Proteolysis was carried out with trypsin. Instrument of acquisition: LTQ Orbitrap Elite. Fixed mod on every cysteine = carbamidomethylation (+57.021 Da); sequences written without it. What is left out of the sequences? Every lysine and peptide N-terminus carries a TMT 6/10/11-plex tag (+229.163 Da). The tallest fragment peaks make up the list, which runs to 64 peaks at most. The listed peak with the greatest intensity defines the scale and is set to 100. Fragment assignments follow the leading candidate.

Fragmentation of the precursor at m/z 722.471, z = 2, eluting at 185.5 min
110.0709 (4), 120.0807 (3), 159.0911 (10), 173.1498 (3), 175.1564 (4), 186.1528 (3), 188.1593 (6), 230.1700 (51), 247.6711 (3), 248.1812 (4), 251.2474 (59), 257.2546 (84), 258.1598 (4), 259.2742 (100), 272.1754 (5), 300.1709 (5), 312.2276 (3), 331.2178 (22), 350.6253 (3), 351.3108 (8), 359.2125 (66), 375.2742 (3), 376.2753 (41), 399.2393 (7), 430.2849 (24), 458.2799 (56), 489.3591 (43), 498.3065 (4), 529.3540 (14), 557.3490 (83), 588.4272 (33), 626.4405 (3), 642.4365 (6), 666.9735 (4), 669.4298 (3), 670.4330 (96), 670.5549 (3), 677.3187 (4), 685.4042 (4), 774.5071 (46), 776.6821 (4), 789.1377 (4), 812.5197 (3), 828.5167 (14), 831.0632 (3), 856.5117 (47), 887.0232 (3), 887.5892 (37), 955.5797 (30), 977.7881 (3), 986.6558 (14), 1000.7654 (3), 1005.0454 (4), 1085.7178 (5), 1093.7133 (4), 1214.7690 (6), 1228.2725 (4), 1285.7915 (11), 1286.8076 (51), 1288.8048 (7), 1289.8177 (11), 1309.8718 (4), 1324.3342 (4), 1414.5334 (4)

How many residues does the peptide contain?
Residue count: 8.

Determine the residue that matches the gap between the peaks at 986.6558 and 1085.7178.
gap=99.0620; residue=valine (V); residue mass=99.0684

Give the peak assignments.
y(1) 376.28 | y(2) 489.36 | y(3) 588.43 | y(4) 774.51 | y(5) 887.59 | y(6) 986.66 | y(7) 1085.72 | b(1) 359.21 | b(2) 458.28 | b(3) 557.35 | b(4) 670.43 | b(5) 856.51 | b(6) 955.58 | a(1) 331.22 | a(2) 430.28 | a(3) 529.35 | a(4) 642.44 | a(5) 828.52 | int. LW-CO 272.18 | int. LW 300.17 | int. VVL 312.23 | int. VLW 399.24 | int. VVLW 498.31 | imm. W 159.09 | whole tag 230.17

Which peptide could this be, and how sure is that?
1. EVVLWVLK, probability 0.99

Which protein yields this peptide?
protein-lysine 6-oxidase (MGAL_10B037768, A0A8B6BYT0), residues 465 to 472.

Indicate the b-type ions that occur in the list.
b1, b2, b3, b4, b5 and b6.

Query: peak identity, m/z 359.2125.
m/z 359.2125 represents b(1), namely the first residue (E), charge 1+.